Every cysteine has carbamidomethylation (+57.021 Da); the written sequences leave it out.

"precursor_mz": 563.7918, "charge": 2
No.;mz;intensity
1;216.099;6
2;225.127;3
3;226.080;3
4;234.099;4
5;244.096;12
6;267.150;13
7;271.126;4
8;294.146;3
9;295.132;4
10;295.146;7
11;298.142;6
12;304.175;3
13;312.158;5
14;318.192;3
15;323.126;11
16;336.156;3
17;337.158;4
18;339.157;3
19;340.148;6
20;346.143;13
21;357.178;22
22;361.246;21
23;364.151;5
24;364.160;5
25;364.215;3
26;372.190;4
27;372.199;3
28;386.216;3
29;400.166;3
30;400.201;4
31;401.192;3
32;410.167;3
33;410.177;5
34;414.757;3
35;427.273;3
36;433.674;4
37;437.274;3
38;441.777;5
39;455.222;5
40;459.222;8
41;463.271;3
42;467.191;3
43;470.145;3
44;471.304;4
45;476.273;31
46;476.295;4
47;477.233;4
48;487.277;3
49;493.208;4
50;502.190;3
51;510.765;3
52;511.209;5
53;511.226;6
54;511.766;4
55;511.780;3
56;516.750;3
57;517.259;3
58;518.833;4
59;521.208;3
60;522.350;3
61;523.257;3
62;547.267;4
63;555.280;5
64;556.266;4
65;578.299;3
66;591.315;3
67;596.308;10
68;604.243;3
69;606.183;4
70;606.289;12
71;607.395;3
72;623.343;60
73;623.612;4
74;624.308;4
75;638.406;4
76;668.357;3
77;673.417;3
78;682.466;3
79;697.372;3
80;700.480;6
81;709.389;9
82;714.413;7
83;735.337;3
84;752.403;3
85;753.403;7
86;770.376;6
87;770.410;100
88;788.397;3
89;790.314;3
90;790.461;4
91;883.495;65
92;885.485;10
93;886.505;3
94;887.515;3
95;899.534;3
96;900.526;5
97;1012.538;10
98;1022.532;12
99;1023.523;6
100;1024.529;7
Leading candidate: NELFFDTLK - 0.50; alternatively NEIFFDTLK - 0.50
The I/L forms fit the peaks equally well.
Measured neutral mass: 1125.569 Da
Fragment matches (best match): a2 = 216.10, b2-H2O = 226.08, b2 = 244.10, int(FF-CO) = 267.15, int(FF) = 295.15, b3-NH3 = 340.15, int(FDT-H2O) = 346.14, b3 = 357.18, y3 = 361.25, int(FDT) = 364.15, y4 = 476.27, int(FDTL) = 477.23, int(LFFD) = 523.26, parent-NH3(2+) = 555.28, y5 = 623.34, y6-H2O = 752.40, y6 = 770.41, y7 = 883.50, y8 = 1012.54

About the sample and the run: Organism(s): Adineta vaga. For digestion, trypsin was used. Acquisition was done on timsTOF Pro.